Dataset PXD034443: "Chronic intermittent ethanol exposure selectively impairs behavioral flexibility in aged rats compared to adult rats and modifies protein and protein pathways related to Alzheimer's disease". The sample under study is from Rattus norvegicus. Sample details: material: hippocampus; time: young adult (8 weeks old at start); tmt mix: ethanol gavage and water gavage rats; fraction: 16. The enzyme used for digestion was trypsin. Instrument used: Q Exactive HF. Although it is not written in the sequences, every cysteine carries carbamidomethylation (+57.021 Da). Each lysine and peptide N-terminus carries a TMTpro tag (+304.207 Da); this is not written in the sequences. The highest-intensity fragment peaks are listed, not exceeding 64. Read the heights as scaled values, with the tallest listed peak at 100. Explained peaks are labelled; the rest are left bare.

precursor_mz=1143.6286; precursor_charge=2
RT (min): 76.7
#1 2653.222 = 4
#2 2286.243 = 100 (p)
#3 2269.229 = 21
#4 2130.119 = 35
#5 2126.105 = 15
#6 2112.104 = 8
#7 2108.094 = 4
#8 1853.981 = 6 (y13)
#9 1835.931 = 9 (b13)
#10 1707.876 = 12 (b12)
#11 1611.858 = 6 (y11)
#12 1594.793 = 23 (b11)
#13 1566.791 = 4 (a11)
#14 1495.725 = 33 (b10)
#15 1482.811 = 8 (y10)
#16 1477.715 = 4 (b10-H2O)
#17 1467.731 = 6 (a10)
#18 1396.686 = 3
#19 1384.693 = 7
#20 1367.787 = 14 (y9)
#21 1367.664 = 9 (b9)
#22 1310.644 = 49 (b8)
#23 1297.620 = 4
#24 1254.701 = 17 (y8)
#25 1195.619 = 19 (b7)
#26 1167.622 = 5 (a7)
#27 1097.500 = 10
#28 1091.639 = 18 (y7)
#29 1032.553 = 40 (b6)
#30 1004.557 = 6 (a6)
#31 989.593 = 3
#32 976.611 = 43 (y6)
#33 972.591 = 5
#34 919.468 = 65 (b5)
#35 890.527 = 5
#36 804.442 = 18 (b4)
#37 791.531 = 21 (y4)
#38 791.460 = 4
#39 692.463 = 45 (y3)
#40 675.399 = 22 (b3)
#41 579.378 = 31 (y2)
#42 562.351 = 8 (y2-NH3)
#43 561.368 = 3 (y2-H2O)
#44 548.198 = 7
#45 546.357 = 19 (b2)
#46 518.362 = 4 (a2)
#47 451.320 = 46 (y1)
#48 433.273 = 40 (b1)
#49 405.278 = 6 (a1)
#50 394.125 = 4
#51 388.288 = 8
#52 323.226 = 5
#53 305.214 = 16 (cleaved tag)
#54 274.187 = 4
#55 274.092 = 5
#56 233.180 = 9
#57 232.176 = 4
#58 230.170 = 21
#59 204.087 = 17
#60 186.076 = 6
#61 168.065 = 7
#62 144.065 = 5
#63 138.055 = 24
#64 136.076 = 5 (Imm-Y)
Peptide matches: {"QLEEDLYDGQVLQK": "99%"}
Chemical formula: C89[13C]14H166N20[15N]4O33
Mass error: +1.1 ppm
Stretches of unproven order: none